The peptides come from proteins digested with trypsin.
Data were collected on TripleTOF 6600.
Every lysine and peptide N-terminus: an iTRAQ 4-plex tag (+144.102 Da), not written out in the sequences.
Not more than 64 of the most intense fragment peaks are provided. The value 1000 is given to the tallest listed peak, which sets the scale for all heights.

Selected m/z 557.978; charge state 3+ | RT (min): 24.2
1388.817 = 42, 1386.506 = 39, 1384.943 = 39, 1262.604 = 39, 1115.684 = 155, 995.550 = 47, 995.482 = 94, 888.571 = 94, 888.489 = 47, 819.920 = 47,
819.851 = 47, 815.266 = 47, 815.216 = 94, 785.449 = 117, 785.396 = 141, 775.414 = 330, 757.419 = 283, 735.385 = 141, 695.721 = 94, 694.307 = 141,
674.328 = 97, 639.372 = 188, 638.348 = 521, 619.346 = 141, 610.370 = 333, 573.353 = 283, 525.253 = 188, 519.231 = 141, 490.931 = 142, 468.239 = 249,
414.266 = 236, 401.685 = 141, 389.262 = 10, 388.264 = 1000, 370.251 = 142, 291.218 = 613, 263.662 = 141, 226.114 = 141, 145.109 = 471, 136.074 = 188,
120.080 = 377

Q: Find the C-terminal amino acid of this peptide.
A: Lysine, K.

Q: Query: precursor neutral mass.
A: Taking the proton mass 1.00728 off the m/z and then multiplying by 3 gives 1670.912 Da.

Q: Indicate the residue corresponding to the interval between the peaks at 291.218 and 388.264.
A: The residue matching the gap of 97.046 is proline (P), residue mass 97.053.

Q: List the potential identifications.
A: HWGLFLSNGQPK, 0.99

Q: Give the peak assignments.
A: {"291.218": "y1", "388.264": "y2", "573.353": "y4", "468.239": "b2", "525.253": "b3", "638.348": "b4", "785.396": "b5", "370.251": "y2-H2O", "757.419": "y6-NH3", "226.114": "internal QP", "120.080": "imm(F)", "145.109": "cleaved tag", "389.262": "y2 isotope"}

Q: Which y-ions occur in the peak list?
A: y1, y2 and y4.

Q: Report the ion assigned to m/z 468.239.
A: The m/z 468.239 peak is b2, meaning the first 2 residues (HW), charge 1+.

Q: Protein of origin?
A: glucan endo-1,3-beta-D-glucosidase (COLO4_21320, A0A1R3IU39), residues 307 to 318.

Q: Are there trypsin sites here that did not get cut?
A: There are none.